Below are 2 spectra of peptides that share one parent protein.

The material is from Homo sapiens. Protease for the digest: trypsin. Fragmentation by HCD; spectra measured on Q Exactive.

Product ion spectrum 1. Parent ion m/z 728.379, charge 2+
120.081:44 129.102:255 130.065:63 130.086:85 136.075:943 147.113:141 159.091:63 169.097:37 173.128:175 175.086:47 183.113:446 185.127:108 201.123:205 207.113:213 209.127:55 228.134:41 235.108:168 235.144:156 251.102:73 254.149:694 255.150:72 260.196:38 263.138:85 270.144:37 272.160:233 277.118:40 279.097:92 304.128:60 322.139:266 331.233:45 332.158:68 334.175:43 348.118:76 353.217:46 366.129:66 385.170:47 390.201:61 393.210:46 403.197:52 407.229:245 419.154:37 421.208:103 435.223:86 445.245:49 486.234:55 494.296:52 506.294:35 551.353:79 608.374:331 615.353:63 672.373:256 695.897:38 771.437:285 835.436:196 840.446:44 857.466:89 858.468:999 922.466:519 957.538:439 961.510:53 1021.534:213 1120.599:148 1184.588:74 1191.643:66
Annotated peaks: 185.13 -> y(1)+ +R(+10.01), 332.16 -> y(2)+ +M(+15.99), 445.25 -> y(3)+ +L, 615.35 -> y(5)+ +GL, 672.37 -> y(6)+ +G, 835.44 -> y(7)+ +Y, 922.47 -> y(8)+ +S, 1021.53 -> y(9)+ +V, 1184.59 -> y(10)+ +Y, 201.12 -> b(2)+ +LS, 272.16 -> b(3)+ +A, 435.22 -> b(4)+ +Y, 551.35 -> y(5)-CH4SO+, 608.37 -> y(6)-CH4SO+, 771.44 -> y(7)-CH4SO+, 858.47 -> y(8)-CH4SO+, 957.54 -> y(9)-CH4SO+, 1120.60 -> y(10)-CH4SO+, 1191.64 -> y(11)-CH4SO+, 183.11 -> b(2)-H2O+, 254.15 -> b(3)-H2O+, 173.13 -> a(2)+, 407.23 -> a(4)+, 207.11 -> AY-CO internal, 228.13 -> GGL internal, 235.11 -> AY internal, 235.14 -> YV-CO internal, 251.10 -> SY internal, 263.14 -> YV internal, 304.13 -> SAY-H2O internal, 322.14 -> SAY internal, 334.18 -> AYV internal, 421.21 -> SAYV internal, 136.08 -> immonium Y
Best candidate: LSAYVSYGGLLM(+15.99)R(+10.01) (prob. 0.99)

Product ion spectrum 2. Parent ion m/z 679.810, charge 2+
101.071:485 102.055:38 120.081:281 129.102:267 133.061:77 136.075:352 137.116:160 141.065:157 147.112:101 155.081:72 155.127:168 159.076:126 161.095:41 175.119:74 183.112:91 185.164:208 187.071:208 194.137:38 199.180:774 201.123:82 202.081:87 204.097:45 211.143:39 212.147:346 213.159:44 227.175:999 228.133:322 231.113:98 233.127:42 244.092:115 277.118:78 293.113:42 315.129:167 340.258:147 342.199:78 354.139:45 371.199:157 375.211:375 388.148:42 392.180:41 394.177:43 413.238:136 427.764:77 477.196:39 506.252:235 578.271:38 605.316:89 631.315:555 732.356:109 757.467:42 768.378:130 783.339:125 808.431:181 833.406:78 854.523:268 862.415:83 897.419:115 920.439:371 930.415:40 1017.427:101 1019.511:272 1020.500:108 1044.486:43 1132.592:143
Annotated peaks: 155.13 -> y(1)+ +K(+8.01), 212.15 -> y(2)+ +G, 375.21 -> y(3)+ +Y, 506.25 -> y(4)+ +M, 605.32 -> y(5)+ +V, 768.38 -> y(6)+ +Y, 897.42 -> y(7)+ +E, 1044.49 -> y(8)+ +F, 187.07 -> b(2)+ +AD, 315.13 -> b(3)+ +Q, 137.12 -> y(1)-H2O+, 194.14 -> y(2)-H2O+, 578.27 -> y(9)-NH3++, 159.08 -> a(2)+, 392.18 -> EYV internal, 394.18 -> YVM internal, 101.07 -> immonium Q, 102.06 -> immonium E, 120.08 -> immonium F, 136.08 -> immonium Y
Best candidate: ADQFEYVMYGK(+8.01) (prob. 0.99)

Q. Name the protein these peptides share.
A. DNA-directed RNA polymerases I, II, and III subunit RPABC3 (POLR2H, P52434).

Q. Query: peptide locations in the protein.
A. ADQFEYVMYGK (85-95), LSAYVSYGGLLMR (112-124).

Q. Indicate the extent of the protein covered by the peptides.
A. Of 150 residues, they cover 24 (16%).